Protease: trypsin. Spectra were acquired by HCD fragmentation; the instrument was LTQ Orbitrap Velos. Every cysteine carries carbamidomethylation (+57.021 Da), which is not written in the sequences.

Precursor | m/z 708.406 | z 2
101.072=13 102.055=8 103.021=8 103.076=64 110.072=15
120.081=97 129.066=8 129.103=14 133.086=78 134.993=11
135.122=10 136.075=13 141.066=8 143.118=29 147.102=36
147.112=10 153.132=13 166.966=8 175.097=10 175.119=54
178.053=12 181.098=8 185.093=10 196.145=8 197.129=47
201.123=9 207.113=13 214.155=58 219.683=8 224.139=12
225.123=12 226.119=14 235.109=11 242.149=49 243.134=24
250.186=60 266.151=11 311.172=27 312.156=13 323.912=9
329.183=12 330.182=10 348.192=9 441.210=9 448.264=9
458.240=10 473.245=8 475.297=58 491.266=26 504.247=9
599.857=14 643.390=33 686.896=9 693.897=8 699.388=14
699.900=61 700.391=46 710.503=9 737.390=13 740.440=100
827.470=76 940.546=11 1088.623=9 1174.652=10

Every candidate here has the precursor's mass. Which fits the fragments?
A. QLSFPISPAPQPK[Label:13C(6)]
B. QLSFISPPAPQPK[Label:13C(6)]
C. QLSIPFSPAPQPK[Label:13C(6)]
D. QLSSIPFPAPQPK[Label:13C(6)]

Selected: B, QLSFISPPAPQPK[Label:13C(6)].

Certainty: 0.99
Interpreted peaks: a1 = 101.072; imm F = 120.081; y1-18 = 135.122; y1 = 153.132; SP internal = 185.093; LS internal = 201.123; SF-28 internal = 207.113; a2 = 214.155; b2-18 = 224.139; b2-17 = 225.123; PQ internal = 226.119; SF internal = 235.109; b2 = 242.149; y2 = 250.186; PPA internal = 266.151; b3-18 = 311.172; b3-17 = 312.156; b3 = 329.183; LSF-18 internal = 330.182; LSF internal = 348.192; b4-18 = 458.240; y4 = 475.297; y6 = 643.390; precursor-18^2 = 699.388; precursor-17^2 = 699.900; y7 = 740.440; y8 = 827.470; y9 = 940.546; y11 = 1174.652